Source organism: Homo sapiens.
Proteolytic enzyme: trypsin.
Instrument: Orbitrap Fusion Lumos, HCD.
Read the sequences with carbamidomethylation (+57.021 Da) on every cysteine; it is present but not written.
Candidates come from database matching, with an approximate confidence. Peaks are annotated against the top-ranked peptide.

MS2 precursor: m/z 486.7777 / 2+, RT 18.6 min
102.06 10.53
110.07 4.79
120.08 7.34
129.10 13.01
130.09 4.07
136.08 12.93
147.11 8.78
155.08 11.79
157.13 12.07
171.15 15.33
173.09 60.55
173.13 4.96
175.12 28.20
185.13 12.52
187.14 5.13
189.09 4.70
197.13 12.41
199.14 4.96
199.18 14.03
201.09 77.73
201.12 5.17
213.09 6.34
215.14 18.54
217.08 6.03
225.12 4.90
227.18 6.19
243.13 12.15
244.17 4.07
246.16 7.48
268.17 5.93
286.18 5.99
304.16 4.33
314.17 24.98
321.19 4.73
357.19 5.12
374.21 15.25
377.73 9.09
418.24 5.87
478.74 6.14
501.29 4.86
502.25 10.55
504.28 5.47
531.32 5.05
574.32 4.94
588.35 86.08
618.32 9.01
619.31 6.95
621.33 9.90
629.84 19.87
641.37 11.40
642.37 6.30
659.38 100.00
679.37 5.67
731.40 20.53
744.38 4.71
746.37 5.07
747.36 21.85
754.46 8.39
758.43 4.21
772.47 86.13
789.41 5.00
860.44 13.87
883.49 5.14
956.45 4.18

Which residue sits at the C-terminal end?
R (arginine).

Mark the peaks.
imm E: 102.06
LA-CO internal: 157.13
a2: 173.09
y1: 175.12
LA internal: 185.13
TL-CO internal: 187.14
TL-H2O internal: 197.13
b2: 201.09
TL internal: 215.14
EL-H2O internal: 225.12
EL internal: 243.13
y2: 246.16
a3: 286.18
b3: 314.17
y6-H2O 2+: 321.19
y3-NH3: 357.19
y3: 374.21
y7-H2O 2+: 377.73
y5: 588.35
y6-H2O: 641.37
y6: 659.38
y7-H2O: 754.46
y7: 772.47
y8-H2O: 883.49

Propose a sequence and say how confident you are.
1) AELATLQAR | 99%

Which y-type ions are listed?
y1, y2, y3, y5, y6 and y7.

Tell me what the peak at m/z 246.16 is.
m/z 246.16, ion y2, the last 2 residues (AR), charge 1+.

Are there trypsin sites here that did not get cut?
No site was missed.